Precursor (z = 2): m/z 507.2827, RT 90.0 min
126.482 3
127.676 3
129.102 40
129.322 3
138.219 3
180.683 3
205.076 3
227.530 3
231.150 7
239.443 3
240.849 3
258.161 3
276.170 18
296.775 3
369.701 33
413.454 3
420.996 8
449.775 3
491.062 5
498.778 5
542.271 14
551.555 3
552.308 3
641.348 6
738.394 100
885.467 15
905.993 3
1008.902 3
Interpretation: KFPVFYGR
How sure: confident, 99%
Next best: none
Precursor mass error: +1.4 ppm
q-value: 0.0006
Source protein: Medium-chain fatty acid ethyl ester synthase/esterase 2 (EHT1, P38295)
Residues: 85-92
Species: Saccharomyces cerevisiae
Measured neutral mass: 1012.551 Da
Residues the ladder does not order: F5-R8
Labelled peaks:
126.482 3 none
127.676 3 none
129.102 40 none
129.322 3 none
138.219 3 none
180.683 3 none
205.076 3 none
227.530 3 none
231.150 7 none
239.443 3 none
240.849 3 none
258.161 3 b2-18
276.170 18 b2
296.775 3 none
369.701 33 y6^2+
413.454 3 none
420.996 8 none
449.775 3 none
491.062 5 none
498.778 5 p-17^2+
542.271 14 y4
551.555 3 none
552.308 3 none
641.348 6 y5
738.394 100 y6
885.467 15 y7
905.993 3 none
1008.902 3 none

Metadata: Sampled organism(s): Saccharomyces cerevisiae. The study maps lysine succinylation of proteins in purified mitochondria of Saccharomyces cerevisiae. Mitoplasts from wild type and an LSC1 deletion strain (succinyl-CoA ligase subunit) were analysed in biological triplicates, with anti-succinyllysine enrichment and a protein background aliquot. Protein digestion was performed with trypsin. Instrument = LTQ Orbitrap Elite; fragmentation = HCD.